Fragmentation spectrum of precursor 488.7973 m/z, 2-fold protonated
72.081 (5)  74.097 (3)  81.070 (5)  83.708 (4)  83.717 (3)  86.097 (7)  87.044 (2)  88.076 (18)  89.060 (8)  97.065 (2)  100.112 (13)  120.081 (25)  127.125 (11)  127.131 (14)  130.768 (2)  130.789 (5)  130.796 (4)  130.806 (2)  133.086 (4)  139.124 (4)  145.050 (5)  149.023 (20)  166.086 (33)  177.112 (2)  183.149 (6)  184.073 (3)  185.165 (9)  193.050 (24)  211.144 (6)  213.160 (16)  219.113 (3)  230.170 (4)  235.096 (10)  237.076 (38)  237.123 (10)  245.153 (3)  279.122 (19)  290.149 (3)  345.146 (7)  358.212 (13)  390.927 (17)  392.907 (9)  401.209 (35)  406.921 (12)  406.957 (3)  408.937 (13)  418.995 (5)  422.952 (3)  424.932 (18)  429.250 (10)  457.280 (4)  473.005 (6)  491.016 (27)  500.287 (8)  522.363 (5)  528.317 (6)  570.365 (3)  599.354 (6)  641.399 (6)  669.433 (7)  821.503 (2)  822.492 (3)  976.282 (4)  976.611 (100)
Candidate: VLVPIFAAF
Confidence: 99%
Chemical formula: C51H77N9O10
Explained intensity: 18%
Cleavages seen: 5 of 8
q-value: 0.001
Protein's organism: Homo sapiens
Matched peaks: imm. V = 72.081, imm. L/I = 86.097, imm. F = 120.081, y1 = 166.086, a2 = 185.165, b2 = 213.160, y2-H2O = 219.113, y2 = 237.123, y3-H2O = 290.149, b5 = 522.363, b6 = 669.433

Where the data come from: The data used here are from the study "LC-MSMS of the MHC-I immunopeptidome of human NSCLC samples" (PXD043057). Derived from Homo sapiens. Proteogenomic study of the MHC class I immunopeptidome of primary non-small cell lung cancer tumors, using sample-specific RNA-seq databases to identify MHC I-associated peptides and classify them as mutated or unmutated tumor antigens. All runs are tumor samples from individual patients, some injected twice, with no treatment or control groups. The sample: material: lung tumor tissue; clinical group: non-small cell lung carcinoma; extract: MHC class I immunoprecipitation (W6/32), eluted peptides. These peptides were analyzed without prior protease digestion. Which instrument? orbitrap.